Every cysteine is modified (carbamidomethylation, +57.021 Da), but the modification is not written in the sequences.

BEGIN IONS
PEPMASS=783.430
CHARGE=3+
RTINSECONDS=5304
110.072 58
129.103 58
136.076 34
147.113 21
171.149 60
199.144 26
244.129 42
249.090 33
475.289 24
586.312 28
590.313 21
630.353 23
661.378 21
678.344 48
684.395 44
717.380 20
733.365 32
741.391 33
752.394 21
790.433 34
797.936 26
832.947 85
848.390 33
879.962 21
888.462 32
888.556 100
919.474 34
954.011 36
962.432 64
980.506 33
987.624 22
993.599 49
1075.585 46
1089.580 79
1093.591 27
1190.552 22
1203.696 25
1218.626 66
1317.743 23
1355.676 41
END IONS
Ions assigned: 147.11 y(1), 475.29 y(4), 590.31 y(5), 790.43 y(7), 919.47 y(8), 1089.58 y(10), 1218.63 y(11), 1355.68 y(12), 678.34 y(12)^2, 832.95 y(15)^2, 954.01 y(17)^2, 717.38 y(19)^3, 199.14 b(2), 684.40 b(6), 993.60 b(9), 630.35 b(11)^2, 129.10 y(1)-H2O, 888.46 y(16)-H2O^2, 171.15 a(2), 244.13 int DK, 110.07 imm H
Candidate: VVDKLEPVLHEGLETVDNTLK
Confidence: almost certain
Alternative assignments: -
Calculated mass: 2347.2635 Da
Explained intensity: 58%
Species: Homo sapiens
Precursor neutral mass: 2347.268 Da

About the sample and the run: Organism of origin: Homo sapiens. The sample: material: saliva; clinical group: healthy. Note that fragmentation was by HCD.